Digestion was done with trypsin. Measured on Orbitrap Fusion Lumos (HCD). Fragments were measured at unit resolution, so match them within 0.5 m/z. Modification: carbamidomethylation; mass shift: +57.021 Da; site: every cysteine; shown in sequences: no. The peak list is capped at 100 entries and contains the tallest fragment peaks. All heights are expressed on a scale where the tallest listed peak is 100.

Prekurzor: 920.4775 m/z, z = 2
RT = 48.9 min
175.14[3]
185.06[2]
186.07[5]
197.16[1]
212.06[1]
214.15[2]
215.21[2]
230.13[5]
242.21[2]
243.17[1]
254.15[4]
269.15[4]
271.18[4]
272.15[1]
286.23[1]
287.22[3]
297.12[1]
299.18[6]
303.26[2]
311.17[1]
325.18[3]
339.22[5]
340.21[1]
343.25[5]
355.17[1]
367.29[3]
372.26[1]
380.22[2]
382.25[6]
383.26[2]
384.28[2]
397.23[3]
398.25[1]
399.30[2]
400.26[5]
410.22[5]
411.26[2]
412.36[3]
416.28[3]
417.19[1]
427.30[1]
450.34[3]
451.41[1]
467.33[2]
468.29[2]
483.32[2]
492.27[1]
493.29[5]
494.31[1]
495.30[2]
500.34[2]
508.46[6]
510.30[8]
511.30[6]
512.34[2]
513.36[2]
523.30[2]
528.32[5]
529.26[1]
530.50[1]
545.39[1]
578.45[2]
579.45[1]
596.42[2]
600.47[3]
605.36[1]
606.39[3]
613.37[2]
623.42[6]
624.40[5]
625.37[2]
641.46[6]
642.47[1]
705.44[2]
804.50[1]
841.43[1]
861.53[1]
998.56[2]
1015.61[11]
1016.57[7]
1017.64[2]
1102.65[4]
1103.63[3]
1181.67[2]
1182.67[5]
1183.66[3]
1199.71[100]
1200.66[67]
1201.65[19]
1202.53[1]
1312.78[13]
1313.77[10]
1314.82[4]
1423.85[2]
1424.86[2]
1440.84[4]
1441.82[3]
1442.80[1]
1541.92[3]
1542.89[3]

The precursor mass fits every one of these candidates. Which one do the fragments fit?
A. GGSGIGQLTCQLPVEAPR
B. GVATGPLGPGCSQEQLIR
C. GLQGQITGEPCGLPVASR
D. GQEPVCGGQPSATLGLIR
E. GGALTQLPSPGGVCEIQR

Option E: GGALTQLPSPGGVCEIQR. In terms of matched b and y ions, the counts are 5 for A, 6 for B, 5 for C, 5 for D and 21 for E.

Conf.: high
Identified fragments: 175.14 y1; 303.26 y2; 416.28 y3; 545.39 y4; 705.44 y5; 804.50 y6; 861.53 y7; 1015.61 y9; 508.46 y9²⁺; 1102.65 y10; 1199.71 y11; 600.47 y11²⁺; 1312.78 y12; 1440.84 y13; 1541.92 y14; 186.07 b3; 299.18 b4; 400.26 b5; 641.46 b7; 1181.67 y11-H2O; 1182.67 y11-NH3; 1423.85 y13-NH3; 382.25 b5-H2O; 510.30 b6-H2O; 623.42 b7-H2O; 271.18 a4; 613.37 a7; 383.26 b5-H2O 13C; 642.47 b7 13C; 1016.57 y9 13C; 1103.63 y10 13C; 1183.66 y11-NH3 13C; 1200.66 y11 13C; 1313.77 y12 13C; 1441.82 y13 13C; 1542.89 y14 13C